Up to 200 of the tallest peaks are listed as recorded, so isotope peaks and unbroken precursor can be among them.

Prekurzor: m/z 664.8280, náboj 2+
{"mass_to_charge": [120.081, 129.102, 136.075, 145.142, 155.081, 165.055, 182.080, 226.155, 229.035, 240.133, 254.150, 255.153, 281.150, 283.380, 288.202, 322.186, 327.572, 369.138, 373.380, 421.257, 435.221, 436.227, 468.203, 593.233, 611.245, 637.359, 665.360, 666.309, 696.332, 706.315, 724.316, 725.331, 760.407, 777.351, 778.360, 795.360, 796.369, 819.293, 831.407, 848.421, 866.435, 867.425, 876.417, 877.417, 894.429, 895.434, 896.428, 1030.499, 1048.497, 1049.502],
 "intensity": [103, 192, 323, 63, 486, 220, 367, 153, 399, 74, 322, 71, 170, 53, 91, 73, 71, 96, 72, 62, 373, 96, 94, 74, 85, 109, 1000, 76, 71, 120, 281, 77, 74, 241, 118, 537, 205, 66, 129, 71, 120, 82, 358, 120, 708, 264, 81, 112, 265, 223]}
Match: EEGSAHLAVPGVY
Confidence: firm
Modifications: none | Error: +0.5 ppm | Share of listed intensity explained: 64% | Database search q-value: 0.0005 | Protein match: UBX domain-containing protein 6 (UBXN6, Q9BZV1) | Taxon: Homo sapiens | Measured neutral mass: 1327.641 Da | Order not shown by the fragments: E1-H6, P10-G11
Annotated peaks:
136.075	immonium Y
155.081	PG internal
182.080	y1
254.150	VPG internal
255.153	VPG internal isotope
281.150	y2
322.186	AHL internal
435.221	y4
436.227	y4 isotope
593.233	b6-H2O
611.245	b6
696.332	a7
706.315	b7-H2O
724.316	b7
777.351	b8-H2O
778.360	b8-H2O isotope
795.360	b8
796.369	b8 isotope
866.435	a9
876.417	b9-H2O
877.417	b9-H2O isotope
894.429	b9
895.434	b9 isotope
1030.499	b11-H2O
1048.497	b11
1049.502	b11 isotope

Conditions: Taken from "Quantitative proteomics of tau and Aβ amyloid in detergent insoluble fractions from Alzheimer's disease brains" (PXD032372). Sample source (organism): Homo sapiens. Experimental condition: material: frontal cortex; clinical group: Alzheimer's disease. Proteolysis was carried out with trypsin. MS/MS on Orbitrap Eclipse, fragmentation by HCD.